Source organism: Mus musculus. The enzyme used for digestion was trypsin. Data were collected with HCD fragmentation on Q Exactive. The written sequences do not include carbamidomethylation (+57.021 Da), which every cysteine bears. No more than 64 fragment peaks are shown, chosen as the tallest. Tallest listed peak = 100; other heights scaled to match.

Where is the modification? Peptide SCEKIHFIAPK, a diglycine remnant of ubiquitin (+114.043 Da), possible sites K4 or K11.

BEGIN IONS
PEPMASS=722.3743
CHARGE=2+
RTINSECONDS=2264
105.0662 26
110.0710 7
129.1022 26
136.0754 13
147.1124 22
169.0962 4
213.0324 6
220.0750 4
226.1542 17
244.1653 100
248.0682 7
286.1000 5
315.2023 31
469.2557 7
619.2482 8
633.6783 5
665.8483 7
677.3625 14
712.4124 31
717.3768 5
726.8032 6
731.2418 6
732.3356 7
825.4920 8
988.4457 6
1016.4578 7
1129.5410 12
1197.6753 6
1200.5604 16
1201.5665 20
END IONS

The ion evidence from y2+ at 244.1653, y3+ at 315.2023 and y6+ at 712.4124 matches a modified K4 and not a modification on K11. Site: K4. Peptide: SCEK[GG]IHFIAPK.

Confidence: 99%
Peak labels:
110.07	immonium H
129.10	y1-H2O+
147.11	y1+
169.10	AP internal
220.08	a2+
226.15	y2-H2O+
244.17	y2+
248.07	b2+
315.20	y3+
469.26	HFIA internal
619.25	b4+
712.41	y6+
732.34	b5+
825.49	y7+
1016.46	b7+
1129.54	b8+
1200.56	b9+
1201.57	b9+ 13C